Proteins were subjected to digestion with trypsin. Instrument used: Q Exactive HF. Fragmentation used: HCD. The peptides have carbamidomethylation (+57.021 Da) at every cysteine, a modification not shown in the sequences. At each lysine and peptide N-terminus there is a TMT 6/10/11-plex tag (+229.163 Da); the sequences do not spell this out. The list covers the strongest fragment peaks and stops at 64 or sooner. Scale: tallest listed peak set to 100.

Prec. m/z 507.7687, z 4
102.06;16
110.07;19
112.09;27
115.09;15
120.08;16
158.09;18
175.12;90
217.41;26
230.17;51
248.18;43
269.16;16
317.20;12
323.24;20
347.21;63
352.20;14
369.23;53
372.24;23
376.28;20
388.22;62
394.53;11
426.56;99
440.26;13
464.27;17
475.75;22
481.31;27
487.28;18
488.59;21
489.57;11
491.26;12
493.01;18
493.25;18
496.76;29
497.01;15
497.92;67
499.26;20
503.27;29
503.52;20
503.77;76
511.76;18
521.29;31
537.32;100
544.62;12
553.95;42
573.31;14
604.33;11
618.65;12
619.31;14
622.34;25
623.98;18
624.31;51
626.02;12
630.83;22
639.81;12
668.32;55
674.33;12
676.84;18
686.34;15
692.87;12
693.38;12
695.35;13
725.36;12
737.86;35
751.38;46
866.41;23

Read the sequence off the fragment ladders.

For precursor m/z 507.7687 and charge 4+: neutral mass 2027.046 Da.

Here is the y series, read from the C-terminus and starting from water plus a proton (19.018):
y1 175.12: +156.10 = R
y3 369.23: +194.11 = a mass that would fit P + P
y4 440.26: +71.03 = A
y5 537.32: +97.06 = P
MH+ - last y ion: 1490.73 = residues left unassigned

For the b series, read from the N-terminus and start from a proton (1.007):
b1 317.20: +316.19 = S with the terminal +229.16
b2 464.27: +147.07 = F
b3 521.29: +57.02 = G
b4 622.34: +101.05 = T
b5 751.38: +129.04 = E
b6 866.41: +115.03 = D

Between the cleavages of b 866.41 and y 537.32, by the precursor mass: 625.33 = residues left unassigned

Combined: SFGTED[625.33]PA[194.11]R. These steps give only the mass of each gap.

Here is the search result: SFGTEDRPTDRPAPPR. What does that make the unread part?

Gap 625.33 -> RPTDR (625.330)
Gap 194.11 -> PP (194.106)
Total: 2027.039 Da calculated, 2027.046 Da from the precursor.

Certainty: 0.99
Interpreted peaks: 102.06 = imm(E) | 112.09 = imm(R-NH3) | 120.08 = imm(F) | 158.09 = y1-NH3 | 175.12 = y1 | 230.17 = intact tag | 269.16 = y5^2 | 317.20 = b1 | 347.21 = y6^2 | 352.20 = y3-NH3 | 369.23 = y3 | 388.22 = y10^3 | 426.56 = y11^3 | 440.26 = y4 | 464.27 = b2 | 497.92 = b11^3 | 503.52 = p-NH3^4 | 503.77 = y9^2 | 511.76 = b7^2 | 521.29 = b3 | 537.32 = y5 | 553.95 = b13^3 | 573.31 = y10-NH3^2 | 604.33 = b4-H2O | 618.65 = b15^3 | 622.34 = b4 | 630.83 = y11-NH3^2 | 668.32 = b10^2 | 695.35 = y12-NH3^2 | 737.86 = b11-NH3^2 | 751.38 = b5 | 866.41 = b6